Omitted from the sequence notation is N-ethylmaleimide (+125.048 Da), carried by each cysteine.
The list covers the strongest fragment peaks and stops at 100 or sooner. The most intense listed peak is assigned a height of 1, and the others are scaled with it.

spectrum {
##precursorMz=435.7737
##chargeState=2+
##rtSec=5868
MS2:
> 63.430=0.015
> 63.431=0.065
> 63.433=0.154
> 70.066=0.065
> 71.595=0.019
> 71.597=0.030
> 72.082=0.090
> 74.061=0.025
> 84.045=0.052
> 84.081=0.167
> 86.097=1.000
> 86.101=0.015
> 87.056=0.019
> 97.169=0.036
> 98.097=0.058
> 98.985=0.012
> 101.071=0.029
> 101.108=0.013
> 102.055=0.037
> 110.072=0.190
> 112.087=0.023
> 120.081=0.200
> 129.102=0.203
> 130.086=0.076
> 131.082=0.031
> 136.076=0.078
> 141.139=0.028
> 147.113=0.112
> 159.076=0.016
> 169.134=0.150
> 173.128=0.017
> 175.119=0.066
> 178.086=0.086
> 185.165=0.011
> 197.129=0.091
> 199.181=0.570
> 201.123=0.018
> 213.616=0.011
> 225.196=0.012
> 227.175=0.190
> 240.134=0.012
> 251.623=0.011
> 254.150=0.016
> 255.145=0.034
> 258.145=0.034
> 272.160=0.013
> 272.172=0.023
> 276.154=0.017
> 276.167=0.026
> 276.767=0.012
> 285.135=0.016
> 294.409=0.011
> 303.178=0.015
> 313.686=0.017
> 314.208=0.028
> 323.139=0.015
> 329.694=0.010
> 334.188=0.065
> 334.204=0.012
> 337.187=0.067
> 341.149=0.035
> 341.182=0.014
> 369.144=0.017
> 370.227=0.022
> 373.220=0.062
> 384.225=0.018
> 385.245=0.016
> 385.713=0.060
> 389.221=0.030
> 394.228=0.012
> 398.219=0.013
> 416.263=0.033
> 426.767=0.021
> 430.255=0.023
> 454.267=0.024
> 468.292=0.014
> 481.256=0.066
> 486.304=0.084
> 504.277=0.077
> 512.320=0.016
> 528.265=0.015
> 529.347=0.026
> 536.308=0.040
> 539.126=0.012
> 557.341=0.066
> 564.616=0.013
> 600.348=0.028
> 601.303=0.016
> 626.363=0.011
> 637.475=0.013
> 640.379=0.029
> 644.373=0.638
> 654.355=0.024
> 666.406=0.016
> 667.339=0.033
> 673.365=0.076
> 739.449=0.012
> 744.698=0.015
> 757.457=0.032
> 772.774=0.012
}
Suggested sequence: LLSALTPR 99%
Calculated mass: 869.5335 Da
Mass error: -0.7 ppm
Explained intensity: 50%
Bond coverage: 7 of 7
Precursor neutral mass: 869.533 Da
Interpreted peaks:
70.066  Imm-P
74.061  Imm-T
86.097  Imm-L/I
112.087  Imm-R-NH3
131.082  SA-CO internal
159.076  SA internal
173.128  LS-CO internal
175.119  y1+
199.181  a2+
201.123  LS internal
227.175  b2+
254.150  LSA-H2O internal
255.145  y2-NH3+
272.160  LSA internal
272.172  y2+
313.686  y6-H2O++
314.208  b3+
370.227  y7-H2O++
373.220  y3+
385.245  b4+
426.767  precursor-H2O++
468.292  y4-H2O+
486.304  y4+
557.341  y5+
626.363  y6-H2O+
644.373  y6+
739.449  y7-H2O+
757.457  y7+

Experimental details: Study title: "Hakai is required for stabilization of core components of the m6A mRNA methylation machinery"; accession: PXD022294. This one is from Drosophila melanogaster. Conditions of this sample: strain: S2R+; material: cells; genotype: control knockdown (lacZ dsRNA). The digestion used trypsin. Spectra were recorded on Q Exactive Plus using HCD fragmentation.